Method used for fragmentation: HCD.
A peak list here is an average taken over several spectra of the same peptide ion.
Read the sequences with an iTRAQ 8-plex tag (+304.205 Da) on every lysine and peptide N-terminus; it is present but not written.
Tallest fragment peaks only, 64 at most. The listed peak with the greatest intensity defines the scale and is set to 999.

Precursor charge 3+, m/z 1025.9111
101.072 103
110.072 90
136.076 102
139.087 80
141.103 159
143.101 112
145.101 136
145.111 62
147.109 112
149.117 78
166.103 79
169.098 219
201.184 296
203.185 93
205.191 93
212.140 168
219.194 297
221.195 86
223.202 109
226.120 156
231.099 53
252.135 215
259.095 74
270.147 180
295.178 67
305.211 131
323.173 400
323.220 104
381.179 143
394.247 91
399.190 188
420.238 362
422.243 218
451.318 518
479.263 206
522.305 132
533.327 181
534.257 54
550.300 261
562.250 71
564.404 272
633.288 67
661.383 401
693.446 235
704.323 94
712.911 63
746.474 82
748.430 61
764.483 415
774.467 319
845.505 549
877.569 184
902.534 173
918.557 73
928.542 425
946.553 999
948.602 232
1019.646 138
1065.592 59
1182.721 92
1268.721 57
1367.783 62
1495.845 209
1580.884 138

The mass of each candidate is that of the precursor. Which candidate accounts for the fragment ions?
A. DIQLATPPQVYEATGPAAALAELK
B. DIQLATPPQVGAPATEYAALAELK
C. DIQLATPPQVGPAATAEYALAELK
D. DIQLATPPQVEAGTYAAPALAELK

B: DIQLATPPQVGAPATEYAALAELK. Count the b and y ions that match: 16 for A, 18 for B, 15 for C and 15 for D.

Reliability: 0.99
Peak labels: 946.553 (b6), 845.505 (b5), 451.318 (y1), 928.542 (b6-H2O), 764.483 (y4), 661.383 (b3), 323.173 (int. PPQ), 420.238 (b1), 774.467 (b4), 564.404 (y2), 550.300 (int. PPQVGA), 693.446 (y3), 948.602 (y6), 169.098 (int. AP), 422.243 (int. PPQV), 252.135 (int. ATP-H2O), 1495.845 (b12), 479.263 (int. PPQVG), 399.190 (int. PATE), 877.569 (y5), 533.327 (b2), 270.147 (int. ATP), 141.103 (int. AP-CO), 226.120 (int. PQ), 1019.646 (y7), 1580.884 (y12), 305.211 (tag ion), 101.072 (immonium Q), 136.076 (immonium Y), 746.474 (y4-H2O), 918.557 (a6), 562.250 (int. PATEY), 633.288 (int. PATEYA), 1367.783 (b10), 1065.592 (y18++), 1268.721 (b9), 231.099 (int. TE)